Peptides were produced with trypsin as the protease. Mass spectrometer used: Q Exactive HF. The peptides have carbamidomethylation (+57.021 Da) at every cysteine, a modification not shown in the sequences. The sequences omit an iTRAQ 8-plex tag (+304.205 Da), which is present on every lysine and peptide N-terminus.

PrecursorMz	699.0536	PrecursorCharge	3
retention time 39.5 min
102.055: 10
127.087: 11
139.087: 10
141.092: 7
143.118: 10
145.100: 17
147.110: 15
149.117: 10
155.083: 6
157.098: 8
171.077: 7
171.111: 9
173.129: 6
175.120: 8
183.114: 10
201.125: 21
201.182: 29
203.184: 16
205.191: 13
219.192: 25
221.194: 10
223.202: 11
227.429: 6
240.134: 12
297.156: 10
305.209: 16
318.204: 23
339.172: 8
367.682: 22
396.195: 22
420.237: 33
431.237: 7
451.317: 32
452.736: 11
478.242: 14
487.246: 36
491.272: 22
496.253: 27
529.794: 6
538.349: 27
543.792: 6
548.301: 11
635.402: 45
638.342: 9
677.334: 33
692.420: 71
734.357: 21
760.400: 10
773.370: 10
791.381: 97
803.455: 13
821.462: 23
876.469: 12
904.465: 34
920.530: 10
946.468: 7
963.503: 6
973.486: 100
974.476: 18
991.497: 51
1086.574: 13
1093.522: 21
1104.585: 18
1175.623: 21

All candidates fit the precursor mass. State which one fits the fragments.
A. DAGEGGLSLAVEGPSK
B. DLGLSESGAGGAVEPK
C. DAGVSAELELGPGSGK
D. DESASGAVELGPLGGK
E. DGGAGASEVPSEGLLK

Selected: A, DAGEGGLSLAVEGPSK.

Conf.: almost certain
Annotated peaks: immonium E = 102.06, int GP-CO = 127.09, int GL-CO = 143.12, int GP = 155.08, int GL = 171.11, int LS-CO = 173.13, int LS-H2O = 183.11, int LS = 201.13, tag ion = 305.21, y3^2+ = 318.20, b1 = 420.24, y1 = 451.32, b2 = 491.27, y2 = 538.35, b3 = 548.30, y3 = 635.40, b4 = 677.33, y4 = 692.42, b5 = 734.36, b6-H2O = 773.37, b6 = 791.38, y5-H2O = 803.46, y5 = 821.46, a7 = 876.47, b7 = 904.47, y6 = 920.53, a8 = 963.50, b8-H2O = 973.49, b8 = 991.50, b9-H2O = 1086.57, b9 = 1104.59, b10 = 1175.62